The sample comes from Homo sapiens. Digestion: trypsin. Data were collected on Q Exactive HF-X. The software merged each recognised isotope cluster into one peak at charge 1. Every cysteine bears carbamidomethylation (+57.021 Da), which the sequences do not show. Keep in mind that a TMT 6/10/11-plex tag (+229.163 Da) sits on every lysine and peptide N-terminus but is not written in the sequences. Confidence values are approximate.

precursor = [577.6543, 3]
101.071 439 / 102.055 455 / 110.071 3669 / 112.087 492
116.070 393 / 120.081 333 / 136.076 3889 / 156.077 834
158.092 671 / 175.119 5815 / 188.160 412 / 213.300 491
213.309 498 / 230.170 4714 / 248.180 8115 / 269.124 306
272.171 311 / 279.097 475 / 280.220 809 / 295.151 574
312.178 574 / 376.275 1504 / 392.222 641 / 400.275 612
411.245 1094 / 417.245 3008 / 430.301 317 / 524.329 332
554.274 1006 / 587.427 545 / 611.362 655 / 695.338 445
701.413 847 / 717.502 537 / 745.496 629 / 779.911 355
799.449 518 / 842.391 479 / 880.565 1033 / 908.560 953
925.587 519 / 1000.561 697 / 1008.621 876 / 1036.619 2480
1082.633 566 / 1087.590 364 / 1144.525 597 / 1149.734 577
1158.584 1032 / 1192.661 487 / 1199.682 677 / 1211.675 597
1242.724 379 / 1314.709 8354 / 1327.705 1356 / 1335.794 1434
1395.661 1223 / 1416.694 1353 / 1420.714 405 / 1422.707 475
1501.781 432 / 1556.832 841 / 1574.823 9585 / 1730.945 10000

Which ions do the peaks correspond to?
175.119 → y1
417.245 → y3
695.338 → y5
1144.525 → y9
587.427 → b1
745.496 → b3
908.560 → b4
1036.619 → b5
1199.682 → b6
1314.709 → b7
1556.832 → b9
158.092 → y1-NH3
717.502 → a3
880.565 → a4
1008.621 → a5
1730.945 → parent
101.071 → imm(Q)
102.055 → imm(E)
112.087 → imm(R-NH3)
136.076 → imm(Y)
230.170 → intact tag

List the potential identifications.
KGTYQYDLER - 99%

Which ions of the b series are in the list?
b1, b3, b4, b5, b6, b7 and b9.

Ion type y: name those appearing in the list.
y1, y3, y5 and y9.